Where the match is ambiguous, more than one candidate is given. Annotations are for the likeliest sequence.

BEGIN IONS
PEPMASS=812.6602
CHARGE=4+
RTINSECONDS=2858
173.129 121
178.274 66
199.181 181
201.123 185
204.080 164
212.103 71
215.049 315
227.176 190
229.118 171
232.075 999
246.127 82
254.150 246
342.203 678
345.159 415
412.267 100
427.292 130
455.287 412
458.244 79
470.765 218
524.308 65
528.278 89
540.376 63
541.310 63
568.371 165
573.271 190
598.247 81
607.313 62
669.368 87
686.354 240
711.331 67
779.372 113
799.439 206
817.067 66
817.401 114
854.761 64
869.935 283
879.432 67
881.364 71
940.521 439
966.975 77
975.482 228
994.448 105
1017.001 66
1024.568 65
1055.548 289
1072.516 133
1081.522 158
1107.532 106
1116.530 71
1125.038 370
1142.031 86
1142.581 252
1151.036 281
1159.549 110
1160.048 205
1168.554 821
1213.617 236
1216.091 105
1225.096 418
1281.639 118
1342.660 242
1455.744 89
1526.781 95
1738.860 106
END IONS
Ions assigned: internal LS-28 (173.13); internal IL-28 (199.18); internal LS (201.12); a2 (204.08); internal PN (212.10); internal IL (227.18); internal LD (229.12); b2 (232.08); internal ILD (342.20); b3 (345.16); y3 (412.27); internal ILLS (427.29); internal ILDI (455.29); b4 (458.24); y8^2 (470.77); y4 (541.31); b5 (573.27); y5 (669.37); b6 (686.35); y22^3 (779.37); b7 (799.44); y23^3 (817.07); y23^3 iso1 (817.40); y24^3 (854.76); y8 (940.52); y19^2 (1017.00); y20-18^2 (1072.52); y20^2 (1081.52); y21-17^2 (1116.53); y21^2 (1125.04); y22-18^2 (1159.55); y22-17^2 (1160.05); y22^2 (1168.55); y23-18^2 (1216.09); y23^2 (1225.10); y24^2 (1281.64)
Peptide matches:
1. AC[+57.0215]ILDILLSSETPNPDAIEASN[-17.0265]GTIQEHKK - outside chance, 20%
2. AC[+57.0215]ILDILLSSETPN[-17.0265]PDAIEASNGTIQEHKK - outside chance, 15%
Localization is not certain.

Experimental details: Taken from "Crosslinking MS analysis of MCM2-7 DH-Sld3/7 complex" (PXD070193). Organism of origin: Saccharomyces cerevisiae. Recorded for this sample: run type: fraction series; material: purified MCM2-7 double hexamer-Sld3/Sld7 protein complex; treatment: BS3 crosslinking; dose: 5 mM BS3; extract: tryptic peptides, size exclusion enriched crosslinked peptides; fraction: SEC fraction 6. Proteins were proteolysed with trypsin. Instrument of acquisition: Orbitrap Fusion Lumos.